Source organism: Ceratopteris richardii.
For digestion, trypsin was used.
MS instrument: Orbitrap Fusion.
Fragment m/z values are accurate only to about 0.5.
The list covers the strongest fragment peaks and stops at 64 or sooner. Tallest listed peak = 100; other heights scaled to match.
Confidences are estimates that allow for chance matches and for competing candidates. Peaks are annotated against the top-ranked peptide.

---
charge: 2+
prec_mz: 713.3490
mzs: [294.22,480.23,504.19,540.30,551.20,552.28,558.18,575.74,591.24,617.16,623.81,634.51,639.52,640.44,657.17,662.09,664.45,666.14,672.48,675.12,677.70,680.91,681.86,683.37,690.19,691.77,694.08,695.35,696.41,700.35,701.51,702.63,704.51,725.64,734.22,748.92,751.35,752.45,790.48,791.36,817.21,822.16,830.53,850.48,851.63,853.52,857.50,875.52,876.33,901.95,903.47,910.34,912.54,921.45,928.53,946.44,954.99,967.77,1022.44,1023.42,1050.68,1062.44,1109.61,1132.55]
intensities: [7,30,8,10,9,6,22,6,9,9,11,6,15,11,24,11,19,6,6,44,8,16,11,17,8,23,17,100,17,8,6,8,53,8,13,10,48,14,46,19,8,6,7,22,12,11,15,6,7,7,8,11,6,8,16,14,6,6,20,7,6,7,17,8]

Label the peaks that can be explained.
{"y2": 294.22, "y4": 480.23, "y5": 551.20, "y6": 664.45, "y7": 751.35, "y8": 850.48, "y9": 921.45, "y10": 1022.44, "y11": 1109.61, "b8": 675.12, "b10": 875.52, "b11": 946.44, "b13": 1132.55, "y9-H2O": 903.47, "b7-H2O": 558.18, "b10-H2O": 857.50, "b11-H2O": 928.53, "prec-H2O++": 704.51, "y7 iso1": 752.45, "y8 iso1": 851.63, "y10 iso1": 1023.42}

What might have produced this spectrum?
SSAASTAVSIADAM[+15.9949]K [very high, 99%]

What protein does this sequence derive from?
malate dehydrogenase (NADP(+)) (KP509_19G013200, A0A8T2SM15), residues 348 to 362.

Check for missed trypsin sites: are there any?
None.

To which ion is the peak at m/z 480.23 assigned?
m/z 480.23 is identified as y4, representing the last 4 residues (DAMK), charge 1+.